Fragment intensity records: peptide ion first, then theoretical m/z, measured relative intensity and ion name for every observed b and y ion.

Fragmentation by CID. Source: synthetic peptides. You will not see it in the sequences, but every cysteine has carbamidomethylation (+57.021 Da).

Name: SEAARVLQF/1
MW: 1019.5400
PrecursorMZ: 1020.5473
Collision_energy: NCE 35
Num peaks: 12
288.119 1 b3
359.156 3 b4
407.229 1 y3
506.297 1 y4
515.257 19 b5
614.326 6 b6
662.398 4 y5
727.410 10 b7
733.436 5 y6
804.473 100 y7
855.468 44 b8
933.515 2 y8

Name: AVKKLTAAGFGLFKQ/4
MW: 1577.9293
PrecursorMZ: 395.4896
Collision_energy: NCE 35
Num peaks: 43
143.106 1 b4+++
147.076 1 y1
150.108 1 b3++
171.113 1 b2
180.800 1 b5+++
211.624 5 y3++
214.155 1 b4++
214.483 1 b6+++
261.841 1 b8+++
268.166 6 y4++
275.171 2 y2
280.848 1 b9+++
296.676 4 y5++
299.208 1 b3
329.871 1 b10+++
348.878 5 b11+++
370.211 1 y6++
386.573 3 b12+++
398.721 1 y7++
420.769 5 b9++
422.240 36 y3
427.303 1 b4
427.584 1 y12+++
434.240 1 y8++
435.596 1 b13+++
469.758 1 y9++
478.294 1 b14+++
494.303 6 b10++
522.814 100 b11++
535.324 2 y4
540.387 1 b5
576.824 1 y11++
579.356 11 b12++
592.345 1 y5
641.434 1 b6
652.890 1 b13++
712.472 1 b7
716.937 1 b14++
783.509 1 b8
796.435 1 y7
840.530 1 b9
987.599 1 b10
1044.620 1 b11

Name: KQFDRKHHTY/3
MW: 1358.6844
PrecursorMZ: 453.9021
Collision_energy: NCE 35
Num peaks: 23
129.084 4 b2++
182.081 7 y1
210.598 1 y3++
257.161 3 b2
279.127 1 y4++
283.129 21 y2
338.182 2 b5++
402.230 22 b6++
404.229 1 b3
420.188 8 y3
421.225 20 y6++
470.759 5 b7++
478.738 4 y7++
519.256 5 b4
539.289 25 b8++
552.273 23 y8++
557.247 8 y4
589.812 32 b9++
616.302 100 y9++
675.357 2 b5
685.342 1 y5
803.452 1 b6
841.443 1 y6

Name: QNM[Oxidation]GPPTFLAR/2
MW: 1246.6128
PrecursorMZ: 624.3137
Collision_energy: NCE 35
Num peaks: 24
175.119 2 y1
243.109 6 b2
246.156 33 y2
304.182 1 y5++
352.708 1 y6++
359.240 37 y3
390.144 9 b3
401.235 30 y7++
447.166 8 b4
503.263 27 y9++
506.309 45 y4
544.218 1 b5
560.284 7 y10++
607.356 100 y5
641.271 1 b6
704.409 23 y6
742.319 2 b7
801.462 73 y7
858.483 75 y8
889.387 3 b8
1002.471 5 b9
1005.519 19 y9
1073.508 6 b10
1119.562 1 y10

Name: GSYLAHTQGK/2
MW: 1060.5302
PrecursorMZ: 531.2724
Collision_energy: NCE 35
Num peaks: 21
204.134 8 y2
285.653 3 y5++
308.124 21 b3
315.156 5 b6++
321.172 3 y6++
332.193 7 y3
377.714 14 y7++
421.208 11 b4
433.241 34 y4
458.220 3 b9++
459.246 36 y8++
492.245 11 b5
502.762 10 y9++
570.299 61 y5
629.304 19 b6
641.337 100 y6
730.352 8 b7
754.421 36 y7
858.410 9 b8
915.432 6 b9
917.484 5 y8